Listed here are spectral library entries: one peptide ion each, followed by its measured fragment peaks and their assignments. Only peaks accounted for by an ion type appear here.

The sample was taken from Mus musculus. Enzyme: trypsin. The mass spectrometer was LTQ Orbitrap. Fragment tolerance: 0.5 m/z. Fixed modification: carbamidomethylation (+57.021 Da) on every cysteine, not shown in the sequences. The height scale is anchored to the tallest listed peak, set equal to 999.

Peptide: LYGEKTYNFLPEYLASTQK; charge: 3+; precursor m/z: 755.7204
376.28	89	y3
463.38	374	y4
519.13	998	y9++
534.26	191	y5
558.95	165	b9++
615.24	435	b10++
647.41	78	y6
866.33	109	b14++
902.37	658	y15++ or b15++
945.67	302	b16++
994.96	88	y17++
995.97	162	b17++
1036.49	999	y9
1037.51	454	y9 isotope
1116.55	228	b9
1229.59	481	b10
1230.53	290	b10 isotope
Reliability: 0.99